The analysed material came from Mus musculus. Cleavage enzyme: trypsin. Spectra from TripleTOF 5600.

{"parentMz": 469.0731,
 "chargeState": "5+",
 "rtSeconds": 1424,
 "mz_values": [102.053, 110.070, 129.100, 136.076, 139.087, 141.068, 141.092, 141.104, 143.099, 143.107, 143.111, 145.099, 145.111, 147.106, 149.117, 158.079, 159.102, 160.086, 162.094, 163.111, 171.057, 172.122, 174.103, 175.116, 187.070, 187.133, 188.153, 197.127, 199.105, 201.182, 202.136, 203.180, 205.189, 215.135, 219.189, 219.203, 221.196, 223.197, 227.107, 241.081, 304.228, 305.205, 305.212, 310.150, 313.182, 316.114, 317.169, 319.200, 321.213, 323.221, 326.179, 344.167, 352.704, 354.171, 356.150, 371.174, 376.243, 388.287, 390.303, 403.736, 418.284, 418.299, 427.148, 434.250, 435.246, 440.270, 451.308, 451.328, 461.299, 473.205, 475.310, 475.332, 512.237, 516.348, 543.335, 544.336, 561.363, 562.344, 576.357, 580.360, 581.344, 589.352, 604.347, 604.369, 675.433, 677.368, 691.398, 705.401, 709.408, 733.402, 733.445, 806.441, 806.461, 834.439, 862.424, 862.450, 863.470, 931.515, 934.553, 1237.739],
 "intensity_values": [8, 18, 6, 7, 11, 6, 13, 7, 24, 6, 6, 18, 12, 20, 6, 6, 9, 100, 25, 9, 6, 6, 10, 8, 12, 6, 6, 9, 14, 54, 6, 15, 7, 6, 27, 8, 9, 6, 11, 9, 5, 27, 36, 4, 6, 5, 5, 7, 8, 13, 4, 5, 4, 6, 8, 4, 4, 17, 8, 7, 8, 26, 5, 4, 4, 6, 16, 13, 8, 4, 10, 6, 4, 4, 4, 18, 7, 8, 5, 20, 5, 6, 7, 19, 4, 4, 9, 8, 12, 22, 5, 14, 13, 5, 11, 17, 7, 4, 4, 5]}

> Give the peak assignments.
451.328 is y1 +K(+304.21), 580.360 is y2 +E, 709.408 is y3 +E, 806.461 is y4 +P, 403.736 is y4(2+), 418.299 is b1 +(+304.21)-I, 475.310 is b2 +G, 604.369 is b3 +E, 733.402 is b4 +E, 862.450 is b5 +E, 562.344 is y2-18, 691.398 is y3-18, 390.303 is a1, 576.357 is a3, 305.212 is intact tag

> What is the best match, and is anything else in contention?
(+304.21)-IGEEEIQK(+304.21)PEEK(+304.21) (firm, 99%)